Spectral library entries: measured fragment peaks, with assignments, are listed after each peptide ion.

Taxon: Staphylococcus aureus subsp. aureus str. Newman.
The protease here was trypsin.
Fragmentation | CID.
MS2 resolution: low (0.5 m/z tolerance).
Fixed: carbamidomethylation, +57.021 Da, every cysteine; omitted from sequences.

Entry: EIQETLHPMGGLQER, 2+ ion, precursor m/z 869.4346
887.49;1000 = y8
1024.56;433 = y9
851.50;397 = b7
860.51;392 = precursor-H2O++
888.49;292 = y8 iso1
833.37;136 = b7-H2O
696.34;115 = b6-H2O
844.81;115
1025.62;115 = y9 iso1
1137.68;108 = y10
739.84;96 = y13-H2O++ or y13-NH3++
852.49;85 = b7 iso1
823.55;80 = a7
659.40;72 = y6
845.52;71
790.49;62 = y7
583.30;58 = b5-H2O
834.46;56
678.39;54
1138.71;54 = y10 iso1
565.24;52
1238.69;47 = y11
805.32;46
788.54;40
787.44;39
714.49;37 = b6
1079.63;37 = b9
620.11;35 = y11++
674.41;34
660.44;33 = y6 iso1
748.62;33 = y13++
1032.72;32
675.42;32
353.15;32 = b3-H2O
1031.67;29
1545.84;29 = b14-H2O
503.74;28
697.37;27
602.37;27 = y5
584.35;27
806.54;26
601.20;26 = b5
566.29;24
603.45;24
847.57;23
1563.81;23 = b14
504.36;23
838.67;22
1143.54;22
1367.80;22 = y12
807.68;22
740.64;22
1239.69;21 = y11 iso1
513.06;21 = y9++
371.16;21 = b3
326.19;21
684.60;20
846.72;20
837.17;20
389.23;19
1003.93;19
1007.60;19
1030.64;18
432.33;18
853.39;18
820.41;18
1115.29;17
1348.70;17
651.41;17
1061.66;17
1051.39;17
822.54;17
917.66;17
1306.73;16
568.35;16
948.41;16
730.22;16
821.40;16
760.60;15
455.19;15
1160.90;15
1434.78;15
713.67;15
1546.80;15
668.10;15
736.72;15
827.23;15
352.16;14
1046.10;14
1496.70;14
1118.61;13
899.63;13
592.27;13
916.71;13
829.55;13
1353.51;13
1136.86;13
858.79;13
824.48;13
920.42;13
Estimated probability: 0.99

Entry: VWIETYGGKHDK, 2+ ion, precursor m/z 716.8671
707.76;1000 = precursor-H2O++
1034.60;650 = y9 or b9
1147.65;625 = y10
905.44;542 = y8
667.51;522 = y11++
574.40;478 = y10++
286.18;462 = b2
653.06;402
641.34;385 = y6
708.44;380
804.39;285 = y7
1148.65;283 = y10 iso1
643.80;265 = b11++
663.80;247
1035.54;235
664.59;228
906.53;224 = b8
1153.65;217 = b10-H2O
399.30;182 = y3 or b3
644.43;178
698.71;156
658.54;153 = y11-H2O++
699.42;149
774.44;131 = b6-H2O
655.14;126
1286.71;125 = b11
565.45;124 = y10-H2O++
694.69;121
262.15;106 = y2
1016.17;104
681.76;98
1154.85;88
1130.68;86 = y10-NH3
693.64;81
1001.57;78
630.65;78
629.30;76 = b5
1305.83;76
584.36;76 = y5
528.31;74 = b4
1287.80;74 = b11 iso1
611.51;74
679.22;74
1129.54;72 = y10-H2O
888.42;71
634.99;71
675.96;68
642.20;68 = y6 iso1
649.47;66
429.23;66
253.11;63
444.23;63
570.52;60
690.64;59
792.43;53 = b6
700.46;53
517.21;52
585.39;52
687.24;52
805.55;52 = y7 iso1
522.34;51
243.23;51
518.13;48
786.55;48
1017.43;47
594.36;47
689.52;46
668.27;46
381.18;45
1170.63;45
684.49;44
1210.88;44
1019.57;43
563.55;43
604.96;42
623.36;42 = y6-H2O
556.74;42
1018.29;41
661.33;40
911.33;40
241.13;40
500.37;39 = a4
775.46;39 = b6-H2O iso1
578.57;39
759.52;38
579.89;38
646.27;38
586.53;37
998.50;37
777.36;37
1002.42;37
595.35;37
394.17;36
460.37;36
785.03;36
672.59;36
571.38;35
673.53;35
580.97;35
676.74;35
Estimated probability: 0.99

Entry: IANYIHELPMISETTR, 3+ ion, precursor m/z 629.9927
703.08;1000
809.83;923
778.36;635
887.79;584 = y15++
467.87;446 = y8++
620.69;413
593.26;334 = y5
954.60;306 = b8
603.62;298
859.31;297
612.45;284
613.45;262
752.33;255
591.83;240 = b10++
617.77;240
745.27;236
611.49;233
573.37;217
852.59;214 = y14++
694.06;196
934.55;193 = y8
800.77;190
463.86;176
621.54;174
879.68;171
572.55;153
585.59;144
878.72;143
706.39;142 = y6
753.00;142
810.53;140
483.34;139
607.54;130
1046.65;128
526.36;124 = b9++
618.48;123
648.52;122 = b11++ or y11-H2O++
830.19;119
789.59;115
888.67;111
870.81;110
506.39;104 = y4
1030.53;103
599.49;101
719.48;98
466.26;98
718.52;97
712.19;94
477.77;93 = b8++
575.42;92 = b5
482.45;89
833.60;89
756.25;88
691.02;87
644.52;85
505.58;85
704.09;84
1031.51;83
760.31;83
801.61;83
737.43;81
818.56;81
916.58;81
610.57;79
821.79;79
469.16;77
516.35;77
527.39;76
584.40;75
577.97;74
742.08;74
614.46;74
736.72;74
772.34;74
594.34;72 = y5 iso1
615.55;72
837.49;71 = y7
1182.65;70 = b10
556.15;70
844.46;70
744.24;70
595.58;67
523.05;67
871.68;67
609.66;67
554.10;66
749.58;66
902.76;65
567.35;65
601.41;65
598.59;65
605.61;64
799.38;62
512.47;62
880.65;62
851.67;62
672.67;60
494.29;59
384.38;59
536.14;58
Estimated probability: 0.99

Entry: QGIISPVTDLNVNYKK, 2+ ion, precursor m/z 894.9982
886.26;1000 = precursor-H2O++
1290.84;673 = y11
877.72;343
1377.86;300 = y12
645.96;244 = y11++
876.88;190
878.59;189 = y7
836.95;177
1094.71;160 = y9
689.38;130 = y12++
745.94;125 = y13++
1384.90;124
1585.00;120
734.60;110
1256.93;110
993.66;103 = y8
1143.72;93
1291.91;92 = y11 iso1
1491.01;87 = y13
872.68;85
837.58;83
482.33;77 = b5-NH3
1485.87;73
863.60;69
1585.99;66
765.56;65 = y6
1255.77;62
842.03;62
887.13;62
552.41;61 = y4
1240.92;61
802.55;60 = y14++
1220.87;60
1142.79;60
464.39;57
873.52;57
901.60;52
743.29;51
1015.74;51
548.28;50
744.14;50
900.60;50
1239.91;50
1385.91;48
572.50;48
868.47;47
821.83;47
1193.73;45 = y10
830.89;45
787.60;44
735.75;41
720.65;40
678.26;39
838.30;39
404.30;39
1378.92;37 = y12 iso1
788.53;35
636.50;35
499.39;35 = b5
864.64;33
299.25;33 = b3
567.25;32
1497.92;32 = b14-NH3
413.31;31
1384.13;31
1228.93;31
1144.81;31
1486.90;31
693.01;31
780.75;31
500.34;30
1014.79;30
812.56;29
716.49;29
793.43;29
651.43;28 = y5
1289.94;28
549.49;28
822.62;28
781.51;27
1467.67;27
851.65;27
842.79;27
725.76;27
819.36;26
1257.84;26
1258.89;26
669.90;26
840.95;26
1660.06;25
1095.68;25 = y9 iso1
463.51;25
481.32;25 = b5-H2O
629.54;25
757.70;24
438.24;24
726.51;24
672.42;23
666.48;23
858.49;23
Estimated probability: 0.99

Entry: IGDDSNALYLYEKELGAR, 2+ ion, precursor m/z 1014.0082
1241.72;1000 = y10
1078.65;636 = y9
1242.73;561 = y10 iso1
814.19;543 = y14++
965.56;533 = y8
1354.78;516 = y11
871.70;444 = y15++
1079.67;380 = y9 iso1
673.44;278 = y6 or b7
1355.81;276 = y11 iso1
802.52;262 = y7
966.67;260 = y8 iso1
1425.83;210 = y12
996.64;188
957.83;185 = y17++
971.28;183
929.33;177 = y16++
1426.93;150 = y12 iso1
1005.36;130 = precursor-H2O++
545.40;121 = y5
803.61;115 = y7 iso1
656.36;114 = b7-NH3
949.57;107 = b9
805.36;107
914.39;106
1356.95;93
416.34;91 = y4
991.93;91
1056.21;89
674.48;87
1612.96;84 = b14 iso1
1058.45;80
983.57;80
982.22;78
1062.55;75 = b10
1243.84;74
1224.74;73 = y10-NH3
1105.89;73
932.52;72 = b9-NH3
1027.58;72
950.54;70 = b9 iso1
1225.61;70 = b11
1611.83;69 = b14
997.59;69
972.55;63
1541.02;63
931.60;61
962.89;61
1725.91;60
815.01;57
992.69;57
1163.73;55
762.53;54
862.99;54
791.41;54
974.13;53
777.95;53
985.78;52
1001.90;51
1006.10;51
638.31;50
967.76;50
1594.78;49 = b14-NH3
456.34;49
628.40;49
769.48;47 = b8-NH3
741.54;47
1172.23;47
560.21;46
772.19;45
958.68;44
964.07;44
639.49;44
1046.49;44
836.07;43
1039.85;43
678.34;41
1080.71;41
655.31;41 = b7-H2O
1540.05;41
1593.94;40
1045.52;39 = b10-NH3
1163.10;39
1284.87;39
705.51;38
786.55;38 = b8
688.32;37
740.76;37
784.55;37 = y7-H2O
602.33;36 = b6
543.24;36
778.61;36
1327.88;36
886.77;36
868.93;36
770.57;36
826.09;35
969.27;35
1191.52;35
541.99;35
Estimated probability: 0.99

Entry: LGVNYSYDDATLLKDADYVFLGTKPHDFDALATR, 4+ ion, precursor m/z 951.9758
1179.77;1000
1087.11;848 = y29+++
1087.84;703
1141.71;602 = y30+++
1058.29;500 = y28+++
1142.48;375
1231.76;245 = y33+++
1113.83;224
1020.80;218
1212.79;136
1126.96;122 = y20++
909.91;113
1170.18;111
845.29;110 = y15++
1081.43;108 = b10-NH3
1004.31;101
1173.72;93
1158.07;86
1021.73;82
1113.04;81
1135.70;76
1174.43;76
885.04;74
1244.07;73
927.25;71
965.41;70
976.12;65 = y17++
1114.84;65
1003.60;64
895.18;63
1247.42;62
1085.21;59
715.18;59
846.10;58
794.27;56
905.44;55
1191.34;55
771.65;53
531.40;53 = y5
1171.08;50
1190.45;49
894.35;47
530.22;46
1128.03;45
1033.91;45
928.15;45
1180.67;44
881.01;43
1232.47;43
1084.54;40
1143.56;40
886.33;40
1182.95;39
926.24;38
1052.10;38
617.17;38
1069.93;38
934.54;38
1234.06;37
1045.57;37 = y9
813.52;37
924.00;36
919.73;35
1144.65;34
977.08;33
1092.67;33
988.60;32
876.46;32
1056.63;32
1226.50;31
859.58;31
502.28;29
1161.74;28
1132.39;27
932.31;26
636.21;26
1091.12;26
997.46;25
793.41;25 = y7
1305.16;25
1028.86;25
998.80;24
547.26;23 = b5
1027.46;23
900.89;22
1066.94;22
1073.81;21
852.38;21
384.20;21 = b4
903.36;20
1110.51;20
1192.38;20
966.14;20
890.73;20
1059.47;19
1503.27;19
1189.60;19
1294.72;19
917.61;19
819.75;19
Estimated probability: 0.99